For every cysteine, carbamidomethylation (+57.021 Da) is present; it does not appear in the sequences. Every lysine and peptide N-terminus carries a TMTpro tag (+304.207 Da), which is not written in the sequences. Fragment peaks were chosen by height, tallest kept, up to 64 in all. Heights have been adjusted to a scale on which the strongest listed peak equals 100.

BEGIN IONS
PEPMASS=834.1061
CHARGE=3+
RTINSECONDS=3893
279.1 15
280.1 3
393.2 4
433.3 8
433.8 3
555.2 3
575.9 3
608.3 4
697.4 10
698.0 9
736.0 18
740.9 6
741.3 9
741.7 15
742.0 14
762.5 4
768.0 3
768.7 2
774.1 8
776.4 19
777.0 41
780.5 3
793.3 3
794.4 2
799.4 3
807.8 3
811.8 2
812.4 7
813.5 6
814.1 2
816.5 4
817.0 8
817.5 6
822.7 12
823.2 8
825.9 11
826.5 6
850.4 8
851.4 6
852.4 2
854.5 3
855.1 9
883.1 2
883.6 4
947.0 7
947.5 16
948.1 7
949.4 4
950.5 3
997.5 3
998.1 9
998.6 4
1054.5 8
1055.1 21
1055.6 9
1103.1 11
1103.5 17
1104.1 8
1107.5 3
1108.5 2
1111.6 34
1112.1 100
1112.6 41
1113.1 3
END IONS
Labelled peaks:
  279.1 y2
  393.2 y3
  433.3 b2
  608.3 y5
  697.4 b8^2
  741.3 b9^2
  776.4 b10^2 or y7-NH3
  793.3 y7
  825.9 b11^2
  850.4 y8
  854.5 b12^2
  883.1 b13^2
  947.0 b14^2
  949.4 y9
  997.5 b15^2
  1055.1 b16^2
  1103.1 b17-NH3^2 or b17-H2O^2
  1107.5 y11
  1108.5 y11 M+1
  1112.1 b17^2
Call: GAKPTSGWSAVGGQTNNPY
Confidence: 0.99
Could also be: none
Mods: only the fixed ones | Elemental formula: C98[13C]14H172N26[15N]4O34 | Matched intensity: 39% | Bonds covered: 11 of 18 | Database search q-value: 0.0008 | From protein: N-carbamoylputrescine amidase (KY5_6137c, A0A291QI86) | Position in protein: 117-135 | Measured neutral mass: 2499.296 Da | Peptide ends: one end was not made by the enzyme | Residues the ladder does not order: G1-A2, K3-W8, P18-Y19

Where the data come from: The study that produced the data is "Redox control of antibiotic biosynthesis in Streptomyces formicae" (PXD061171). The sample comes from Streptomyces formicae. Recorded for this sample: material: whole-cell biomass; medium: SFM agar; time: 5 days growth. The digesting enzyme was trypsin. The mass spectrometer used was Orbitrap Eclipse, with CID as the fragmentation method. Fragment tolerance: 0.5 m/z.